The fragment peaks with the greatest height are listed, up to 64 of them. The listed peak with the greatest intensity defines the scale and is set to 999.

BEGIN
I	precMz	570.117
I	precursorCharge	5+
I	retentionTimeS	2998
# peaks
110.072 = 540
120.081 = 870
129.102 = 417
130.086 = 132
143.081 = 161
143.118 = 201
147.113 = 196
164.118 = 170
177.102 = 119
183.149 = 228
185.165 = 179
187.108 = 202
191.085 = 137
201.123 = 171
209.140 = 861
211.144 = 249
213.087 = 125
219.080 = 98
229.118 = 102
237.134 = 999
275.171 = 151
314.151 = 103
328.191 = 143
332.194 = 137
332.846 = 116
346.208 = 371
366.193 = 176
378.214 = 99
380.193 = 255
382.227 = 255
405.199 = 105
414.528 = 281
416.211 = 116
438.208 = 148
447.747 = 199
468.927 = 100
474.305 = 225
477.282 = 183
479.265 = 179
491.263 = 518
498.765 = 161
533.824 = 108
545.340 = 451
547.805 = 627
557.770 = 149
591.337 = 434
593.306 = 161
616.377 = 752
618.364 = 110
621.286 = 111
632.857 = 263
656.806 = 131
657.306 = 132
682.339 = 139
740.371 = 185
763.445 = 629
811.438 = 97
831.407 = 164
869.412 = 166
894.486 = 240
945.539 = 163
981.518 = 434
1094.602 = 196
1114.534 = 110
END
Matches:
#1 HVFKDKVVLDVGSGTGILSMFAAKAGAK | confident
Modified residues: none; Molecular formula: C129H212N34O36S; Calculated monoisotopic mass: 2845.5524 Da; Matched intensity: 69%; From protein: Protein arginine N-methyltransferase 8 (PRMT8, Q9NR22); Protein positions: 108-135; Neutral mass: 2845.549 Da; Residues the ladder does not order: H1-V2, F3-K6, V11-T15, G16-I17, G26-A27
Assignments: b2 237.134 | immonium F 120.081 | a2 209.140 | y7 616.377 | y8 763.445 | y11 2+ 547.805 | immonium H 110.072 | y10 2+ 491.263 | y6 545.340 | b10 2+ 591.337 | y10 981.518 | y1-H2O 129.102 | y4 346.208 | y13 2+ 632.857 | y8 2+ 382.227 | y9 894.486 | y5 474.305 | y9 2+ 447.747 | y1 147.113 | y11 1094.602 | b8 2+ 477.282 | b3-H2O 366.193 | y2-NH3 201.123 | int. AA 143.081 | y3 275.171 | int. SM-CO 191.085 | y1-NH3 130.086 | b9 2+ 533.824 | int. LD 229.118 | b6 2+ 378.214 | int. SM 219.080 | b16-H2O 2+ 811.438

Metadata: Source organism: Homo sapiens. Proteins were proteolysed with trypsin. The technique used to fragment the peptides was HCD.